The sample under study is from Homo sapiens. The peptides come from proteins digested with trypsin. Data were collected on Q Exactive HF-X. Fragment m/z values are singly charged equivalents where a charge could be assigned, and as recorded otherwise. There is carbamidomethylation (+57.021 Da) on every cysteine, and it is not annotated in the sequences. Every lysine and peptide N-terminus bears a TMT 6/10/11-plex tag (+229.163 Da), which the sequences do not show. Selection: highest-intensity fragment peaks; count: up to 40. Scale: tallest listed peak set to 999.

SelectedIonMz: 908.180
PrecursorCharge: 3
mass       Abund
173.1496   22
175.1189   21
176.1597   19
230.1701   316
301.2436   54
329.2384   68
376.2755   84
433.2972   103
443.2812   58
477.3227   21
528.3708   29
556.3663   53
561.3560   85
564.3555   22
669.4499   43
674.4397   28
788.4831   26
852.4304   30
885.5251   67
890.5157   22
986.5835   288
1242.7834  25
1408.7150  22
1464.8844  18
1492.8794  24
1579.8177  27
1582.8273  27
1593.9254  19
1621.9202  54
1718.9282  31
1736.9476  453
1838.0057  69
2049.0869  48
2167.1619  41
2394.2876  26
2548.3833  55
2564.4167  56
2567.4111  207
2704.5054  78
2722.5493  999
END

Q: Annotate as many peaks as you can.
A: 376.2755 (y1 +K) | 433.2972 (y2 +G) | 561.3560 (y3 +Q) | 674.4397 (y4 +I) | 788.4831 (y5 +N) | 986.5835 (y7 +PT) | 1838.0057 (y12) | 2167.1619 (y15 +LTD) | 2394.2876 (y17 +NI) | 329.2384 (b1 +V) | 443.2812 (b2 +N) | 556.3663 (b3 +I) | 669.4499 (b4 +L) | 885.5251 (b6 +TD) | 1242.7834 (b7 +K) | 1492.8794 (b9 +SY) | 1621.9202 (b10 +E) | 1736.9476 (b11 +D) | 2049.0869 (b14 +PTN) | 1718.9282 (b11-H2O) | 301.2436 (a1) | 528.3708 (a3) | 1464.8844 (a9) | 1593.9254 (a10) | 230.1701 (whole tag)

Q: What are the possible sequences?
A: VNILTDKSYEDPTNIQGK [firm, 99%]